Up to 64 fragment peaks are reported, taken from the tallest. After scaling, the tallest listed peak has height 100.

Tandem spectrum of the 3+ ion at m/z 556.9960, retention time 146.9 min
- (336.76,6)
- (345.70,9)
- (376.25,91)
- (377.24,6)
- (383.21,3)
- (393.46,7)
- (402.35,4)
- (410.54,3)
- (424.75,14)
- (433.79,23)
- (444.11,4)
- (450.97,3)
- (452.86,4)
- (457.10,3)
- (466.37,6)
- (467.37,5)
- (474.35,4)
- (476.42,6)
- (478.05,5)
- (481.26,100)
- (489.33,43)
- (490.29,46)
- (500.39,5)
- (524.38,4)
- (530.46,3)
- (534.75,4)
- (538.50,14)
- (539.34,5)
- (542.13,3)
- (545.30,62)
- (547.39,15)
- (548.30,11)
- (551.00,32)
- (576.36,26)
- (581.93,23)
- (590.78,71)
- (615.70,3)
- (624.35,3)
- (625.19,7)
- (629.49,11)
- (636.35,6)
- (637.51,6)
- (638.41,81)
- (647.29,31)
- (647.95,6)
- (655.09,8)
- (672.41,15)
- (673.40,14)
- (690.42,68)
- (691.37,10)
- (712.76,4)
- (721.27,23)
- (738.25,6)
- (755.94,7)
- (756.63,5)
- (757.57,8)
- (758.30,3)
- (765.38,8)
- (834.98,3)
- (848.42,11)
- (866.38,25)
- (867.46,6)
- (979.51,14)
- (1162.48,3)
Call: (+229.16)-MLYQTINSLK(+229.16)
Certainty: 99%
Lower-ranked matches: none
Modified residues: a TMT 6/10/11-plex tag on the N-terminus and a TMT 6/10/11-plex tag on K10
Molecular formula: C70[13C]8H131N15[15N]2O20S
Calculated monoisotopic mass: 1667.9686 Da
Matched intensity: 75%
Precursor neutral mass: 1667.966 Da
Explained peaks:
y4++ 345.70
y1 376.25
y1 iso1 377.24
y5++ 402.35
b5-H2O++ 424.75
b5++ 433.79
y6++ 452.86
b2 474.35
b6-H2O++ 481.26
y2 489.33
b6++ 490.29
b7-H2O++ 538.50
b7++ 547.39
precursor-H2O+++ 551.00
y3 576.36
b8-H2O++ 581.93
b8++ 590.78
b9-H2O++ 638.41
b9++ 647.29
y9++ 655.09
y4-H2O 672.41
y4 690.42
y4 iso1 691.37
b4 765.38
b5-H2O 848.42
b5 866.38
b5 iso1 867.46
b6 979.51

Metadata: Sample from Homo sapiens. Conditions of this sample: run type: fraction series; strain: Jurkat; material: cells; health: T-cell acute lymphoblastic leukemia cell line; time: 4 hours; tmt channels: vehicle (DMSO) x3, ALV1 1 µM, ALV2 1 µM; fraction: 6. Protein digestion was performed with trypsin. Instrument used: Orbitrap Fusion Lumos. Fragmentation used: CID. Fragments were measured at unit resolution, so match them within 0.5 m/z.